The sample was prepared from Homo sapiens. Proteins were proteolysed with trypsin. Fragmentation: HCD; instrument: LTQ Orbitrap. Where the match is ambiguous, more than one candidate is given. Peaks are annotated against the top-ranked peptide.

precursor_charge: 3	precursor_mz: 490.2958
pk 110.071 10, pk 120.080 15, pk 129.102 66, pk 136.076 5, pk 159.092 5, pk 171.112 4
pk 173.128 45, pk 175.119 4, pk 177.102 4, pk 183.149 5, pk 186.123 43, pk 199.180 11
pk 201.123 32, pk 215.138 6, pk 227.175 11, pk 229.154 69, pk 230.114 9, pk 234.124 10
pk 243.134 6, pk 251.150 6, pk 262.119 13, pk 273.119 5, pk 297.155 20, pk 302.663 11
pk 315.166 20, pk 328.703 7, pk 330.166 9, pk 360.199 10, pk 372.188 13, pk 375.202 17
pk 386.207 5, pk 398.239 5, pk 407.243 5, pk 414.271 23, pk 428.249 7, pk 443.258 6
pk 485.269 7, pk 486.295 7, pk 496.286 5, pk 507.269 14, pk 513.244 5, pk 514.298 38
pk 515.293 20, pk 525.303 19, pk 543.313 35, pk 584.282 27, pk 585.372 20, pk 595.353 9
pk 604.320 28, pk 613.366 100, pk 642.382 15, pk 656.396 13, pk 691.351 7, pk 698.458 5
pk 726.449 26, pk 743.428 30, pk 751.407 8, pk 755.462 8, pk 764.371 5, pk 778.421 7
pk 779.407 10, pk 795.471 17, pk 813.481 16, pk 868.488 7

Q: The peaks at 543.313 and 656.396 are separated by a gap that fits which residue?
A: The difference is 113.083, which corresponds to leucine or isoleucine (L/I), residue mass 113.084.

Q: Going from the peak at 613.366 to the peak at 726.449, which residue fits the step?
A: Spacing 113.083 -> leucine or isoleucine (L/I), residue mass 113.084.

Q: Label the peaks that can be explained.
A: 171.112 internal LG; 173.128 internal IS-CO; 186.123 internal GK; 201.123 internal IS; 215.138 internal LE-CO; 229.154 y2; 243.134 internal LE; 273.119 internal GGSA; 297.155 internal EGK-H2O; 315.166 internal EGK; 328.703 y6++; 330.166 internal SLE; 398.239 b9-H2O++; 407.243 b9++; 414.271 y4; 428.249 internal LEGK; 443.258 b5; 496.286 b6-H2O; 514.298 b6; 525.303 y5-H2O; 543.313 y5; 585.372 a7; 595.353 b7-H2O; 613.366 b7; 656.396 y6; 698.458 a8; 726.449 b8; 743.428 y7; 795.471 b9-H2O; 813.481 b9

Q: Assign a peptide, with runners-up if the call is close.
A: KLGGSAVISLEGKPL
Reliability: secure

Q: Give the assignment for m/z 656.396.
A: The identity of the m/z 656.396 peak is y6: the last 6 residues (LEGKPL), charge 1+.

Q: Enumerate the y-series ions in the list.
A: y2, y4, y5, y6 and y7.

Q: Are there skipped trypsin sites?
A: 1 in total, after K1.

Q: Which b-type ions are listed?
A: b5, b6, b7, b8 and b9.